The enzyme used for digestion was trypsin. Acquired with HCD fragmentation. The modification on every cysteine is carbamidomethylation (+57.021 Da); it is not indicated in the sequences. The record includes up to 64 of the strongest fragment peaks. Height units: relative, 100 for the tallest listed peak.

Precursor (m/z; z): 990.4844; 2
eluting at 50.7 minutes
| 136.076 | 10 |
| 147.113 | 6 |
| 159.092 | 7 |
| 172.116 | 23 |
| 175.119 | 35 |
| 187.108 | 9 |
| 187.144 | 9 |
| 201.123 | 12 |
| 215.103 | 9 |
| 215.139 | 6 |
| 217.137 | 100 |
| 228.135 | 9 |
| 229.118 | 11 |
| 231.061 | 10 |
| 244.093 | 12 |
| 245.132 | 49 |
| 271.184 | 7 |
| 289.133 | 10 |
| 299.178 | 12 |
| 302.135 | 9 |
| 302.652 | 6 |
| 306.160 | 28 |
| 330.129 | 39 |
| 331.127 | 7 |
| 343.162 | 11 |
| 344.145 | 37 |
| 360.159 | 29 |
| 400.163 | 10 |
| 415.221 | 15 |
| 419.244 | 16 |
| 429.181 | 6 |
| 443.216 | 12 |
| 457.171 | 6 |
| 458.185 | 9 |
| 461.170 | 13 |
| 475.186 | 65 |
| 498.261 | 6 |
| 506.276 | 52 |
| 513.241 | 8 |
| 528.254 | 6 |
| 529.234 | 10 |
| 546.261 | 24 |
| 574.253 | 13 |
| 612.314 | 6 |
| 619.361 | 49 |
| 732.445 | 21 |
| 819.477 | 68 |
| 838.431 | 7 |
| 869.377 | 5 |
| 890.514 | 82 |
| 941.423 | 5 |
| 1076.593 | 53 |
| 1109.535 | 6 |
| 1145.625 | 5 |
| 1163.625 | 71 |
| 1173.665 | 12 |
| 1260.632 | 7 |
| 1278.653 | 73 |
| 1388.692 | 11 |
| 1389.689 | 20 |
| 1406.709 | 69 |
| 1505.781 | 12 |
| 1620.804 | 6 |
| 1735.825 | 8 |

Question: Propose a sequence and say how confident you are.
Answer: MLDDVQDSWASILSIMR
Posterior probability: 99%

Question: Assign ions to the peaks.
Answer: a2 217.137, y8 890.514, y11 1278.653, y10 1163.625, y12 1406.709, y7 819.477, b4 475.186, y9 1076.593, y4 506.276, b2 245.132, y5 619.361, internal DDV 330.129, internal LDD 344.145, y1 175.119, b3 360.159, y2 306.160, a5 546.261, y6 732.445, y12-NH3 1389.689, y3 419.244, b5 574.253, y13 1505.781, internal LDDV 443.216, internal SI 201.123, internal QD 244.093, internal DVQ 343.162, y12-H2O 1388.692, internal LD 229.118, y2-NH3 289.133, internal DD 231.061, internal DV-CO 187.108, internal VQ 228.135, internal DV 215.103, y15 1735.825, internal QDS 331.127, y11-H2O 1260.632, Imm-W 159.092, y14 1620.804, b4-H2O 457.171, y10-H2O 1145.625